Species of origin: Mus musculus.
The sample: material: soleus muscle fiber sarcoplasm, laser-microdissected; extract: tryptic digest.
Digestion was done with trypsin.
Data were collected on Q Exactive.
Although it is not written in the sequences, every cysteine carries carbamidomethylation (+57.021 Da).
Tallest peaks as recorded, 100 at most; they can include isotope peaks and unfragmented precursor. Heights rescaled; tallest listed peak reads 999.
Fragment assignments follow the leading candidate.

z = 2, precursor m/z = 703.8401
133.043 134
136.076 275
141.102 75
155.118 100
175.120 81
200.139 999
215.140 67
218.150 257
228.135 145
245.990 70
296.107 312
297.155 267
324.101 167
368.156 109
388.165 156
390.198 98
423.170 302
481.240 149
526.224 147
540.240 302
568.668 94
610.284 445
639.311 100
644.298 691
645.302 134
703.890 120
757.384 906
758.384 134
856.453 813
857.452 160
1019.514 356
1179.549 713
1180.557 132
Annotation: 218.150 [y2]; 390.198 [y4]; 644.298 [y6]; 757.384 [y7]; 856.453 [y8]; 1019.514 [y9]; 1179.549 [y10]; 228.135 [b2]; 388.165 [b3]; 526.224 [y5-NH3]; 200.139 [a2]; 215.140 [internal IT]; 296.107 [internal CY-CO]; 324.101 [internal CY]; 423.170 [internal CYV]; 133.043 [imm C(cam)]; 136.076 [imm Y]; 645.302 [y6 isotope]; 758.384 [y7 isotope]; 857.452 [y8 isotope]; 1180.557 [y10 isotope]
Best hit: NICYVITH(+15.99)GDAK
Probability: 0.75